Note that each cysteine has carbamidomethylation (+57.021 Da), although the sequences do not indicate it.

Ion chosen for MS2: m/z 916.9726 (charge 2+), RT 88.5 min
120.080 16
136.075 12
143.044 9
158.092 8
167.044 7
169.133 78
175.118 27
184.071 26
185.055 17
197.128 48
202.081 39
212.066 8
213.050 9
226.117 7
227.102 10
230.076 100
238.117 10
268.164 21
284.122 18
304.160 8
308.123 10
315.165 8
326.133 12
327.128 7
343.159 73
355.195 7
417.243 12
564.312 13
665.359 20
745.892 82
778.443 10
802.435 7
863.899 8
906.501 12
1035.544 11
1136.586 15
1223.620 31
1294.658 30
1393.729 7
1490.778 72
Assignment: NDIPVASTEQITFLER, probability 0.99
Elemental formula: C80H129N21O28
Share of listed intensity explained: 85%
From protein: Bm4365 (bma-zig-1, A0A0I9R2T4)
Protein's organism: Brugia malayi
Observed mass: 1831.931 Da
Order not shown by the fragments: N1-D2
Peak annotations: F immonium 120.08, y1-NH3+ 158.09, PV-CO internal 169.13, y1+ 175.12, PV internal 197.13, a2+ 202.08, b2-H2O+ 212.07, b2-NH3+ 213.05, b2+ 230.08, PVA internal 268.16, y2+ 304.16, a3+ 315.17, b3-NH3+ 326.13, b3+ 343.16, PVAS internal 355.20, y3+ 417.24, y4+ 564.31, y5+ 665.36, y13++ 745.89, y6+ 778.44, y14++ 802.44, y7+ 906.50, y8+ 1035.54, y9+ 1136.59, y10+ 1223.62, y11+ 1294.66, y12+ 1393.73, y13+ 1490.78

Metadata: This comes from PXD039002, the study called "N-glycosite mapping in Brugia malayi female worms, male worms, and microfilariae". The sample was obtained from Brugia malayi. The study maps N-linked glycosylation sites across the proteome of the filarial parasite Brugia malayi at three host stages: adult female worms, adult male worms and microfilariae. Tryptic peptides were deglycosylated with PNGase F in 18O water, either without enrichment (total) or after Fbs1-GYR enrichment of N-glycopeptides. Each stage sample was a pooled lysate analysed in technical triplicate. Experimental condition: material: microfilariae; time: microfilariae; treatment: PNGase F deglycosylation in 18O water; extract: total tryptic peptides (no enrichment). Digestion enzyme: trypsin. Setup: Q Exactive, HCD.